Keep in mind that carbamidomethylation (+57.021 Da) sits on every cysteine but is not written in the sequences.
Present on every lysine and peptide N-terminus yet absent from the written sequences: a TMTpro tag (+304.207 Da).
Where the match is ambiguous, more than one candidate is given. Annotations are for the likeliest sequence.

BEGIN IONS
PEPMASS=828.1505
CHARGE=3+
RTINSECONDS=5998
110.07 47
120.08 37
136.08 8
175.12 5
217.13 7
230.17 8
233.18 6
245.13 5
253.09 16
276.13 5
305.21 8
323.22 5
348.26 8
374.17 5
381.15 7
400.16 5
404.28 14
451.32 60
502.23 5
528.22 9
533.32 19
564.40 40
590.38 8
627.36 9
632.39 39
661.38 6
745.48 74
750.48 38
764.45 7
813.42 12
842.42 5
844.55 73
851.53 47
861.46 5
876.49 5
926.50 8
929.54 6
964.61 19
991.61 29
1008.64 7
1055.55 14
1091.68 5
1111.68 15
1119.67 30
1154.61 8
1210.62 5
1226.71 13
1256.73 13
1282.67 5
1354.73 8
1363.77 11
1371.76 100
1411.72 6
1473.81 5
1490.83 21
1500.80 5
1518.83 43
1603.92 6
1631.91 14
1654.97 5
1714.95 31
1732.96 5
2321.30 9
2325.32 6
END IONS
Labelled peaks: 451.32: y1 +K | 564.40: y2 +I | 750.48: y3 +W | 851.53: y4 +T | 964.61: y5 +L | 1111.68: y6 +F | 1226.71: y7 +D | 1363.77: y8 +H | 404.28: b1 +V | 533.32: b2 +E | 632.39: b3 +V | 745.48: b4 +L | 844.55: b5 +V | 991.61: b6 +F | 1119.67: b7 +Q | 1256.73: b8 +H | 1371.76: b9 +D | 1518.83: b10 +F | 1631.91: b11 +L | 1732.96: b12 +T | 1473.81: y9-18 | 1354.73: b9-17 | 1714.95: b12-18 | 1091.68: a7 | 1490.83: a10 | 1603.92: a11 | 253.09: internal HD | 276.13: internal FQ | 381.15: internal QHD | 400.16: internal HDF | 528.22: internal FQHD | 110.07: immonium H | 120.08: immonium F | 305.21: tag ion
Match: VEVLVFQHDFLTWIK, 99%
Modifications: only the fixed ones
Molecular formula: C108[13C]14H186N22[15N]4O28
Intensity explained: 82%
Cleavages seen: 14 of 14
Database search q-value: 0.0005
Precursor neutral mass: 2481.430 Da
Order taken from the database: none

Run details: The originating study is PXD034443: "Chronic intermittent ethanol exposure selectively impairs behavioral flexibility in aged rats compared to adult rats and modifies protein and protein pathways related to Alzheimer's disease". Material from Rattus norvegicus was analysed. Sample conditions: material: hippocampus; time: aged (70 weeks old at start); tmt mix: ethanol gavage and water gavage rats; fraction: 19. Enzyme used for proteolysis: trypsin. The mass spectrometer used for acquisition was Q Exactive HF.